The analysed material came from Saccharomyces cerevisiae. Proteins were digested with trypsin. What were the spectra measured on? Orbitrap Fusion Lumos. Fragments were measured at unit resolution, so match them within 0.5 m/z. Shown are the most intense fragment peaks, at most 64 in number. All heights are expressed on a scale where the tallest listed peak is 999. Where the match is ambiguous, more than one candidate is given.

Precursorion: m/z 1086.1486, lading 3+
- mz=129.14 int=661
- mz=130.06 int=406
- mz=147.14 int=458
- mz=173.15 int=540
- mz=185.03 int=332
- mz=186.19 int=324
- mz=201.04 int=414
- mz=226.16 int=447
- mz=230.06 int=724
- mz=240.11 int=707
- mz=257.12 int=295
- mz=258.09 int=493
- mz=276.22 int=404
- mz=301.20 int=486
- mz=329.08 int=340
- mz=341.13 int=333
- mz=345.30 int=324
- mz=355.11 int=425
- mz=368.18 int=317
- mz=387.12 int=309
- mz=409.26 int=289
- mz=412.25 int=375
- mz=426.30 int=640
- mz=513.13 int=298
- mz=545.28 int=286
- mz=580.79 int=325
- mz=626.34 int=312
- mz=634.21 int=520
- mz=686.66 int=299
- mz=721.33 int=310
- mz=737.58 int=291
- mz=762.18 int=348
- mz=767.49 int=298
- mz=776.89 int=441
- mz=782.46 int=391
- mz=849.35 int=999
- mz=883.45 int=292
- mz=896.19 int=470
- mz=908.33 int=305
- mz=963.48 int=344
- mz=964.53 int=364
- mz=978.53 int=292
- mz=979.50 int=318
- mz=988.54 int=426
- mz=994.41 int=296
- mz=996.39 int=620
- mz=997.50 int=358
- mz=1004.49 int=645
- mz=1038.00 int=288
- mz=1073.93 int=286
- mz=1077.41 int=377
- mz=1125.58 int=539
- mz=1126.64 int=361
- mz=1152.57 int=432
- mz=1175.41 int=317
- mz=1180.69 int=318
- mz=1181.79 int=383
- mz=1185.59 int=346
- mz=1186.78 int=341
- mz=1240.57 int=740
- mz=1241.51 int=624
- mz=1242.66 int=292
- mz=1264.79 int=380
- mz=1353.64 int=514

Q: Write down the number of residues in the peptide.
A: It contains 28 residues.

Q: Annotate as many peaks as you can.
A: y1 +K at 147.14, y2 +E at 276.22, y5 +NDE at 634.21, y7 +SK at 849.35, y8 +F at 996.39, y9 +E at 1125.58, y10 +D at 1240.57, y11 +L at 1353.64, y21++ at 1264.79, b2 +AE at 201.04, b3 +Q at 329.08, b26+++ at 994.41, y1-H2O at 129.14, y8-H2O at 978.53, b4-H2O at 368.18, b15-H3PO4++ at 782.46, a2 at 173.15, a3 at 301.20, b16++ or b8 at 896.19, y8 isotope at 997.50, y9 isotope at 1126.64, y10 isotope at 1241.51

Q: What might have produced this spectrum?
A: AEQGDLDS[Phospho]PKEPQADELLDEFSKNDEEK (prob. 0.99)

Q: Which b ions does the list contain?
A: b2, b3 and b26.